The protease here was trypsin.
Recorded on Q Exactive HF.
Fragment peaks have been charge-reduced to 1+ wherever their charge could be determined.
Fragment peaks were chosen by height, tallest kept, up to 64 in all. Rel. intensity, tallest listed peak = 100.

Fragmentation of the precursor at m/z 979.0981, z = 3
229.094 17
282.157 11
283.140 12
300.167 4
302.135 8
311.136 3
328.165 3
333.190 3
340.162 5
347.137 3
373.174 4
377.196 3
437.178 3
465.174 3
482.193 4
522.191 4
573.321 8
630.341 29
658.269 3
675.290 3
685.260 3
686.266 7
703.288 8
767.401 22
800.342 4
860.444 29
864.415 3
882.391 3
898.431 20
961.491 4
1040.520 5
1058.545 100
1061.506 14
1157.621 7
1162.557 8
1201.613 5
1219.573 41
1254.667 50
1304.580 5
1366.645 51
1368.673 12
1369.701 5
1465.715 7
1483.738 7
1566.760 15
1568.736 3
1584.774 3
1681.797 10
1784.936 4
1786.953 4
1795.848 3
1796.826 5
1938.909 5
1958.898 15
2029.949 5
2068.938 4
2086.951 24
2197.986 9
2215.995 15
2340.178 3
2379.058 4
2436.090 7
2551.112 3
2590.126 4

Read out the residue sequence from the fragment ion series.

Neutral precursor mass: 2934.272 Da, from m/z 979.0981 at charge 3+.

From a start of water plus a proton (19.018), the y ions read from the C-terminal end:
y? 377.196: +358.178 = a gap (residues unknown)
y? 573.321: +196.125 = possibly P + V
y? 630.341: +57.020 = G
y? 767.401: +137.060 = H
y? 898.431: +131.030 = M
y? 1061.506: +163.075 = Y
y? 1162.557: +101.051 = T
y? 1219.573: +57.016 = G
y? 1366.645: +147.072 = F
y? 1465.715: +99.070 = V
y? 1566.760: +101.045 = T
y? 1681.797: +115.037 = D
y? 1795.848: +114.051 = N
y? 1958.898: +163.050 = Y
y? 2029.949: +71.051 = A
y? 2086.951: +57.002 = G
y? 2215.995: +129.044 = E
y? 2379.058: +163.063 = Y
y? 2436.090: +57.032 = G
y? 2551.112: +115.022 = D
MH+ - last y ion: 384.17 = a gap (residues unknown)

Here is the b series, read from the N-terminus and starting from a proton (1.007):
b? 229.094: +228.087 = possibly M + P, or N + N
b? 328.165: +99.071 = V

Joining the ladders at b 328.165 and y 2551.112: 57.01 = G

Together the steps give [gap 228.087]VGDGYEGAYNDTVFGTYMHG[gap 196.125][gap 358.178], with each open stretch written as its mass.

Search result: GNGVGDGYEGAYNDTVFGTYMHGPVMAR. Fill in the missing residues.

GNG weighs 228.086, for the gap of 228.087.
PV weighs 196.121, for the gap of 196.125.
MAR weighs 358.179, for the gap of 358.178.
Whole peptide: calculated 2934.270 Da, measured 2934.272.

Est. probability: 99%
Annotation: y3 at 377.196; y5 at 573.321; y6 at 630.341; y7 at 767.401; y8 at 898.431; y9 at 1061.506; y10 at 1162.557; y11 at 1219.573; y12 at 1366.645; y13 at 1465.715; y14 at 1566.760; y15 at 1681.797; y16 at 1795.848; y17 at 1958.898; y18 at 2029.949; y19 at 2086.951; y20 at 2215.995; y21 at 2379.058; y22 at 2436.090; y23 at 2551.112; y24^2 at 1304.580; b3 at 229.094; b4 at 328.165; y19-H2O at 2068.938; y20-H2O at 2197.986; y24-H2O at 2590.126; b4-NH3 at 311.136; a4 at 300.167